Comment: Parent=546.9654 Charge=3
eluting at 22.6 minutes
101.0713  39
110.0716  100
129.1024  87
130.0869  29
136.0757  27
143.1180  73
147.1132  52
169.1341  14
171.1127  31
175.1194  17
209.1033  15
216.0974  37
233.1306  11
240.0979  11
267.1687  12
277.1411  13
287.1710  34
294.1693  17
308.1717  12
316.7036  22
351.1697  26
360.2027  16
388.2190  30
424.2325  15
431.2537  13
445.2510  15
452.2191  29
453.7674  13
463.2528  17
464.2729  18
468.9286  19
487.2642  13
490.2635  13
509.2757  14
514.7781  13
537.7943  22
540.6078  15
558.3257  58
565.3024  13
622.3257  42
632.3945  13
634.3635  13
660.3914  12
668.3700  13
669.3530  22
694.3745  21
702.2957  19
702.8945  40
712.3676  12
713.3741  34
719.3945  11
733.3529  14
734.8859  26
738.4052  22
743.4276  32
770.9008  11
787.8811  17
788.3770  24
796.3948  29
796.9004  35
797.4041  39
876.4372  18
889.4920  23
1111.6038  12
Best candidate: VAHRPVTQQGLTGM[Oxidation]K, probability 99%
Modifications: oxidation on M14
Elemental formula: C69H119N23O21S
Monoisotopic mass: 1637.8672 Da
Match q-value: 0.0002
Taxon: Homo sapiens
Residues whose order the peaks leave open: V1-A2, P5-V6, T7-Q8, G13-M14
Labelled peaks: 101.0713 Q immonium | 110.0716 H immonium | 129.1024 y1-H2O | 130.0869 y1-NH3 | 143.1180 a2 | 147.1132 y1 | 171.1127 b2 | 287.1710 y3-CH4SO | 308.1717 b3 | 351.1697 y3 | 388.2190 y4-CH4SO | 445.2510 b8(2+) | 452.2191 y4 | 464.2729 b4 | 490.2635 y13(3+) | 509.2757 b9(2+) | 537.7943 b10(2+) | 558.3257 y6-CH4SO | 565.3024 y5 | 622.3257 y6 | 632.3945 a6 | 660.3914 b6 | 733.3529 y7-NH3 | 734.8859 y13(2+) | 743.4276 b7-H2O | 889.4920 b8 | 1111.6038 y11-CH4SO

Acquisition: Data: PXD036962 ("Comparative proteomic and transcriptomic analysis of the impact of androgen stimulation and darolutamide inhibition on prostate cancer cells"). The sample was prepared from Homo sapiens. Recorded for this sample: strain: VCaP; material: prostate cancer cell line. The digestion used trypsin. Instrument used: Q Exactive Plus. Fragmentation used: HCD.